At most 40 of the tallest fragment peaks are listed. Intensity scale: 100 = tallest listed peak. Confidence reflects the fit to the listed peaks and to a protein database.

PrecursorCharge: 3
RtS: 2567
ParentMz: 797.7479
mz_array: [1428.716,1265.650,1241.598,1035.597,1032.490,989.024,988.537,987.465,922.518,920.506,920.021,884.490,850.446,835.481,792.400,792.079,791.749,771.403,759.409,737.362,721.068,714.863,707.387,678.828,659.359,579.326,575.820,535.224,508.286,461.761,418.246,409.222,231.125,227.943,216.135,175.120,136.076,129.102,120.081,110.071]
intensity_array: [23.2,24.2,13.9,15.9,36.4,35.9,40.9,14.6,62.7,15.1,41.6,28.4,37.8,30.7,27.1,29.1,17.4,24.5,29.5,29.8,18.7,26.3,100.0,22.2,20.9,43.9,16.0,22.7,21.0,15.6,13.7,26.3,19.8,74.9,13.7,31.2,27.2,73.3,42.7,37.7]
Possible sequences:
  DN(deam)GKHALIIYDDLSKQAVAYR [0.95]
PTMs: deamidation on N2 | Theoretical neutral mass: 2390.2230 Da | Bonds covered: 17 of 20 | Measured neutral mass: 2390.222 Da | Order taken from the database: G3-K4, H5-A6, A19-Y20
Labelled peaks: 707.387: y6; 922.518: y8; 579.326: y5; 988.537: y17++; 850.446: b8; 110.071: immonium H; 175.120: y1; 835.481: y7; 737.362: b7; 759.409: y20+++; 792.079: precursor-NH3+++; 884.490: y15++; 136.076: immonium Y; 409.222: y3; 714.863: y12++; 771.403: y13++; 1265.650: y11; 1428.716: y12; 535.224: b5-H2O; 678.828: b12++; 508.286: y4; 721.068: y19+++; 791.749: precursor-H2O+++; 575.820: y10++; 1035.597: y9; 461.761: y8++; 216.135: internal SK; 418.246: y7++

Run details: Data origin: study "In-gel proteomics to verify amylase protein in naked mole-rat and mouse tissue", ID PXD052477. The study covers Mus musculus and Heterocephalus glaber. Sample conditions: extract: in-gel tryptic digest. The protease used was trypsin. Acquired on Orbitrap Exploris 480 with HCD.